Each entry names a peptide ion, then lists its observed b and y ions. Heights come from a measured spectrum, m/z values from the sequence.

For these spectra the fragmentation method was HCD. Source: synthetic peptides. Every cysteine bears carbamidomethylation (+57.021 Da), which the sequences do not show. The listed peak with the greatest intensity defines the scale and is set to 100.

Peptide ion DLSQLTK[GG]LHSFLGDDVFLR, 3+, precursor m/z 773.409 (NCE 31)
175.119 / 7 = y1
229.118 / 53 = b2
288.203 / 2 = y2
316.150 / 12 = b3
435.271 / 4 = y3
444.209 / 11 = b4
534.340 / 15 = y4
541.287 / 1 = y9(2+)
557.293 / 9 = b5
575.814 / 1 = b9(2+)
619.330 / 2 = b10(2+)
649.367 / 13 = y5
653.333 / 14 = y11(2+)
658.341 / 2 = b6
709.875 / 10 = y12(2+)
764.394 / 4 = y6
821.415 / 34 = y7
830.944 / 26 = y13(2+)
881.468 / 100 = y14(2+)
900.479 / 1 = b7
934.499 / 18 = y8
938.010 / 83 = y15(2+)
1002.039 / 19 = y16(2+)
1045.555 / 66 = y17(2+)
1081.568 / 11 = y9
1150.621 / 1 = b9
1168.600 / 21 = y10
1305.659 / 12 = y11
1418.743 / 5 = y12

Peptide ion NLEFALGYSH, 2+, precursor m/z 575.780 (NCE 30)
156.077 / 46 = y1
228.134 / 100 = b2
243.109 / 54 = y2
357.177 / 58 = b3
406.172 / 22 = y3
463.194 / 67 = y4
518.759 / 5 = y9(2+)
576.278 / 80 = y5
647.315 / 51 = y6
794.383 / 72 = y7
923.426 / 64 = y8

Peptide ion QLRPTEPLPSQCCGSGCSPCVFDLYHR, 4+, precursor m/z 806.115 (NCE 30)
175.119 / 12 = y1
242.150 / 1 = b2
294.666 / 2 = y4(2+)
312.178 / 13 = y2
352.180 / 2 = y5(2+)
363.201 / 6 = b6(2+)
398.251 / 6 = b3
411.727 / 23 = b7(2+)
425.714 / 4 = y6(2+)
468.269 / 4 = b8(2+)
475.241 / 17 = y3
516.795 / 3 = b9(2+)
555.263 / 2 = y8(2+)
560.311 / 1 = b10(2+)
588.325 / 19 = y4
596.352 / 3 = b5
603.790 / 28 = y9(2+)
647.306 / 7 = y10(2+)
658.929 / 2 = y16(3+)
703.352 / 19 = y5
704.356 / 10 = b12(2+)
725.394 / 53 = b6
755.832 / 6 = y12(2+)
762.976 / 16 = y19(3+)
784.371 / 1 = b13(2+)
799.348 / 4 = y13(2+)
822.447 / 5 = b7
827.859 / 10 = y14(2+)
850.421 / 31 = y6
907.874 / 13 = y15(2+)
935.531 / 100 = b8
949.489 / 13 = y7
987.889 / 12 = y16(2+)
1051.919 / 2 = y17(2+)
1095.435 / 6 = y18(2+)
1109.520 / 6 = y8
1119.616 / 4 = b10
1143.961 / 24 = y19(2+)
1206.572 / 28 = y9
1293.604 / 7 = y10
1453.635 / 1 = y11
1510.657 / 2 = y12

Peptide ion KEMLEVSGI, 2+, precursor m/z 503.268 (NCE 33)
132.102 / 79 = y1
189.123 / 100 = y2
258.145 / 18 = b2
276.155 / 44 = y3
316.160 / 4 = b5(2+)
375.224 / 7 = y4
389.185 / 12 = b3
502.269 / 22 = b4
631.312 / 60 = b5
730.380 / 38 = b6
817.412 / 20 = b7
874.434 / 25 = b8

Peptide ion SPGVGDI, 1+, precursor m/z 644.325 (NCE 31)
132.102 / 5 = y1
185.092 / 24 = b2
242.114 / 100 = b3
247.129 / 10 = y2
304.150 / 8 = y3
341.182 / 54 = b4
398.203 / 15 = b5
403.219 / 9 = y4
513.230 / 30 = b6
557.293 / 33 = y6

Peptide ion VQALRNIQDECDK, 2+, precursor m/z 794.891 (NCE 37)
147.113 / 37 = y1
228.134 / 37 = b2
262.140 / 47 = y2
299.171 / 18 = b3
398.245 / 6 = b7(2+)
422.170 / 55 = y3
551.213 / 26 = y4
568.357 / 16 = b5
666.240 / 18 = y5
682.399 / 26 = b6
745.357 / 6 = y12(2+)
923.542 / 31 = b8
1038.569 / 100 = b9
1167.612 / 38 = b10
1327.642 / 9 = b11
1361.648 / 22 = y11
1442.669 / 27 = b12

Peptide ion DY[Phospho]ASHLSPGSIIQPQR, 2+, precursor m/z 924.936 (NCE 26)
175.119 / 11 = y1
359.064 / 2 = b2
400.230 / 44 = y3
430.101 / 2 = b3
528.289 / 18 = y4
641.373 / 10 = y5
654.192 / 31 = b5
666.873 / 20 = y12(2+)
710.389 / 13 = y13(2+)
745.907 / 10 = y14(2+)
754.457 / 5 = y6
767.276 / 54 = b6
841.489 / 2 = y7
854.308 / 51 = b7
867.422 / 25 = y15(2+)
898.510 / 7 = y8
995.563 / 100 = y9
1008.382 / 2 = b9
1082.595 / 87 = y10
1195.679 / 29 = y11
1208.498 / 2 = b11
1321.582 / 11 = b12
1332.738 / 2 = y12
1449.641 / 22 = b13

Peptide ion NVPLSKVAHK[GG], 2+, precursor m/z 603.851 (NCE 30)
214.119 / 10 = b2
261.156 / 7 = y1
311.171 / 1 = b3
392.227 / 1 = y6(2+)
398.215 / 4 = y2
448.769 / 1 = y7(2+)
469.252 / 3 = y3
497.296 / 100 = y8(2+)
546.830 / 4 = y9(2+)
568.320 / 3 = y4
696.415 / 2 = y5
783.447 / 11 = y6
896.531 / 3 = y7
993.584 / 46 = y8

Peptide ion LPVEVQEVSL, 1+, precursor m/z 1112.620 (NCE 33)
211.144 / 25 = b2
219.134 / 7 = y2
310.213 / 19 = b3
318.202 / 1 = y3
439.255 / 100 = b4
538.324 / 45 = b5
575.304 / 2 = y5
666.382 / 32 = b6
795.425 / 41 = b7
894.493 / 8 = b8
981.525 / 2 = b9
999.536 / 1 = y9

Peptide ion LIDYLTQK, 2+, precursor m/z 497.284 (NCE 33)
147.113 / 25 = y1
227.175 / 14 = b2
275.171 / 17 = y2
342.202 / 8 = b3
376.219 / 39 = y3
489.303 / 12 = y4
505.266 / 2 = b4
652.366 / 24 = y5
767.393 / 100 = y6
880.477 / 21 = y7

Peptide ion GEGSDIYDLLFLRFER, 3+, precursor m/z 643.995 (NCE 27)
175.119 / 4 = y1
187.071 / 20 = b2
244.093 / 3 = b3
331.125 / 2 = b4
434.245 / 2 = y6(2+)
446.152 / 2 = b5
547.329 / 13 = y8(2+)
559.236 / 2 = b6
604.843 / 11 = y9(2+)
686.375 / 51 = y10(2+)
742.917 / 20 = y11(2+)
800.430 / 29 = y12(2+)
843.946 / 16 = y13(2+)
872.457 / 100 = y14(2+)